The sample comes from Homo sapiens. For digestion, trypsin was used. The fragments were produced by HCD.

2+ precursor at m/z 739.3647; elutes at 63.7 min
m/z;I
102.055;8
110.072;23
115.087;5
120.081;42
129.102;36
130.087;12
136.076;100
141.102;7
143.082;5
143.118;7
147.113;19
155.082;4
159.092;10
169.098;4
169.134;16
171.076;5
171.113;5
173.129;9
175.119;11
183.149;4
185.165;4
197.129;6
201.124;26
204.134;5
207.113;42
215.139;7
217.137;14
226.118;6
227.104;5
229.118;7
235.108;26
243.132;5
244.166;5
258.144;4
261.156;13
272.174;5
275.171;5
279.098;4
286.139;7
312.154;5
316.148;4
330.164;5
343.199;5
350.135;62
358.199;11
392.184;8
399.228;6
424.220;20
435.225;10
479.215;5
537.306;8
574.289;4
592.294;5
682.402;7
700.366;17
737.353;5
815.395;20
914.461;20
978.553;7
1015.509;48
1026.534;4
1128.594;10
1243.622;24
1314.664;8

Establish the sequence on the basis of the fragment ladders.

At charge 2+, a precursor m/z of 739.3647 gives a neutral mass of 1476.715 Da.

With water plus a proton (19.018) as the starting point, the y ladder from the C-terminus reads:
y1 147.113: +128.095 = K
y2 261.156: +114.043 = N
y3 424.220: +163.064 = Y
y4 537.306: +113.086 = L/I
y5 700.366: +163.060 = Y
y6 815.395: +115.029 = D
y7 914.461: +99.066 = V
y8 1015.509: +101.048 = T
y9 1128.594: +113.085 = L/I
y10 1243.622: +115.028 = maybe D
y11 1314.664: +71.042 = A
The last y ion falls 163.06 short of MH+, which corresponds to Y

From a start of one proton (1.007), the b ions read from the N-terminal end:
b2 235.108: +234.101 = a gap, perhaps A + Y, or F + S, or H + P
b3 350.135: +115.027 = maybe D

So far the sequence reads YA(115.027 Da)LTVDYLYNK, with masses in place of the unread parts. L = Leu or Ile.

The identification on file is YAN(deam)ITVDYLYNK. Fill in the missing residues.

Gap 115.027 -> N(deam) (115.027)
Calculated mass 1476.714 Da; observed 1476.715 Da.

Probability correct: 99%
Assigned peaks: 129.102 (y1-H2O), 130.087 (y1-NH3), 136.076 (imm Y), 147.113 (y1), 173.129 (int. TV-CO), 197.129 (int. IT-H2O), 201.124 (int. TV), 207.113 (a2), 215.139 (int. IT), 229.118 (int. N(deam)I), 235.108 (b2), 261.156 (y2), 279.098 (int. DY), 312.154 (int. N(deam)IT-H2O), 316.148 (int. TVD), 330.164 (int. N(deam)IT), 350.135 (b3), 392.184 (int. DYL), 424.220 (y3), 479.215 (int. TVDY), 537.306 (y4), 700.366 (y5), 815.395 (y6), 914.461 (y7), 1015.509 (y8), 1128.594 (y9), 1243.622 (y10), 1314.664 (y11)